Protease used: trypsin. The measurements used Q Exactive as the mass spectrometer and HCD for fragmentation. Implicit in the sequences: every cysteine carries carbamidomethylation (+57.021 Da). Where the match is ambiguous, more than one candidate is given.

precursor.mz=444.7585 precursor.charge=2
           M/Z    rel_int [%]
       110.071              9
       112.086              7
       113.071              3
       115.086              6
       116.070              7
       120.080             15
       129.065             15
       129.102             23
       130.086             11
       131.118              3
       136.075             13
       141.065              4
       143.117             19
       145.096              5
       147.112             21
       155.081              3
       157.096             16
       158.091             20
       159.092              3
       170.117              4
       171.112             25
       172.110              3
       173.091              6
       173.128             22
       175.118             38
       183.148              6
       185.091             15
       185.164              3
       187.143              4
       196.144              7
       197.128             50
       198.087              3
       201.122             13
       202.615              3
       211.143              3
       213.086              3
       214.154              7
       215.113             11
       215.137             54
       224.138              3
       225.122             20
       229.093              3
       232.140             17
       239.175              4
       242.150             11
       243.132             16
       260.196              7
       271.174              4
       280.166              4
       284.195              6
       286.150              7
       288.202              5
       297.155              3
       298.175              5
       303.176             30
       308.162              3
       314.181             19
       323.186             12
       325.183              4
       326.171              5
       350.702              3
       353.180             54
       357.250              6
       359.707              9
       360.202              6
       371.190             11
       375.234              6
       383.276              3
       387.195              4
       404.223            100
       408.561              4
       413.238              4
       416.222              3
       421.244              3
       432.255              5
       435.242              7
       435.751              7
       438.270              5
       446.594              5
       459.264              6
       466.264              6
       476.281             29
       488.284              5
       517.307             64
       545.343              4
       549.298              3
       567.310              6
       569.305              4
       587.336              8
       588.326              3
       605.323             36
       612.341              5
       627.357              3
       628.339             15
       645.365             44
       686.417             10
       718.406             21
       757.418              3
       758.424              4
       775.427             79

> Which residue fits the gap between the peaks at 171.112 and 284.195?
A difference of 113.083 is observed; it matches leucine or isoleucine (L/I), residue mass 113.084.

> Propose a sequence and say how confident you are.
IGLETSLR 99%

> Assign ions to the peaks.
775.427: y7; 175.118: y1; 605.323: y5; 476.281: y4; 171.112: b2; 718.406: y6; 158.091: y1-NH3; 143.117: a2; 359.707: y6++; 112.086: imm. R-NH3; 435.751: parent-H2O++; 284.195: b3; 375.234: y3; 288.202: y2; 413.238: b4; 271.174: y2-NH3; 757.418: y7-H2O; 350.702: y6-H2O++

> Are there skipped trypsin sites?
No missed cleavages.

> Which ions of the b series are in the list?
b2, b3 and b4.

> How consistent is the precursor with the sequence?
theoretical_mz=444.7611; error=-5.8 ppm.